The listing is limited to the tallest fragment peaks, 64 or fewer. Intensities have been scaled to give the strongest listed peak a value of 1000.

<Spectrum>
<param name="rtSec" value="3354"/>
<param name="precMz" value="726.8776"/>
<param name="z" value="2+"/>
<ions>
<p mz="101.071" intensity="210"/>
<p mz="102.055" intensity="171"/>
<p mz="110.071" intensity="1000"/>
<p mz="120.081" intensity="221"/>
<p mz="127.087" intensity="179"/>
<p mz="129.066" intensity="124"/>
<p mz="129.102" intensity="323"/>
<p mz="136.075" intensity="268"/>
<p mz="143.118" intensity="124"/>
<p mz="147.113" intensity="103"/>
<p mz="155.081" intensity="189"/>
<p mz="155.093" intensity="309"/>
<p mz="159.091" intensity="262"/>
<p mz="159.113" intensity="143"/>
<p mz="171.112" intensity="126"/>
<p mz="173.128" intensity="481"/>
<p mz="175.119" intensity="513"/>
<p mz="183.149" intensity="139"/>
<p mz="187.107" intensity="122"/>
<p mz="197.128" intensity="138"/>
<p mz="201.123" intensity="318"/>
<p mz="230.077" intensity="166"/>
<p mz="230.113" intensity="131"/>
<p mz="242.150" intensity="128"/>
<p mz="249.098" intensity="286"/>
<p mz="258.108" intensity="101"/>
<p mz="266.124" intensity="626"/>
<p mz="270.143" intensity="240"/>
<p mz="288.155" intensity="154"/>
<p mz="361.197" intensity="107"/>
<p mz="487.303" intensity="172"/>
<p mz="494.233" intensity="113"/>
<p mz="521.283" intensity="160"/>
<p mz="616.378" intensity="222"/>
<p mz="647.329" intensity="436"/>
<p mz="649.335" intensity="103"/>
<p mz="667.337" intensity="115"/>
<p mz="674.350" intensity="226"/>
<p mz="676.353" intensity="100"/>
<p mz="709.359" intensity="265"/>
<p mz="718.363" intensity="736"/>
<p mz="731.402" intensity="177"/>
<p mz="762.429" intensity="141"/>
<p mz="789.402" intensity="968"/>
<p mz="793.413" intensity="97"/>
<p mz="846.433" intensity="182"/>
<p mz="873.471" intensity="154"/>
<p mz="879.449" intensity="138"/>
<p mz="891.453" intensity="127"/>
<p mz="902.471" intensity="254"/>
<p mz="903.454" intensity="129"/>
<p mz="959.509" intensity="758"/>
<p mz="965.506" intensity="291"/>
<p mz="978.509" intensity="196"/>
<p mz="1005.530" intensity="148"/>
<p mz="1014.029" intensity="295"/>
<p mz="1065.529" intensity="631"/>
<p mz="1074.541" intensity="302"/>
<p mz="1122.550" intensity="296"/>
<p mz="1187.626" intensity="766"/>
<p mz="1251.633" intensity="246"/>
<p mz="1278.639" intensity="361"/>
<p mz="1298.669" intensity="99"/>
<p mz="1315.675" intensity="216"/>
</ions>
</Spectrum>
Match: HQLDIDDLQSIR (prob. 99%)
PTMs: none
Explained intensity: 40%
Termini: one end was not made by the enzyme
Residues whose order the peaks leave open: L8-I11
Explained peaks: y(1) 175.119 | y(5) 616.378 | y(6) 731.402 | y(7) 846.433 | y(8) 959.509 | y(9) 1074.541 | y(10) 1187.626 | y(11) 1315.675 | b(2) 266.124 | b(4) 494.233 | b(11) 1278.639 | y(11)-NH3 1298.669 | y(11)-H2O++ 649.335 | b(2)-NH3 249.098 | b(3)-H2O 361.197 | precursor-NH3++ 718.363 | immonium Q 101.071 | immonium H 110.071

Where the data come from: The sample originates from Homo sapiens. Sample conditions: material: frontal cortex; clinical group: normal. enzyme=trypsin. How were the spectra acquired? On Q Exactive HF, using HCD.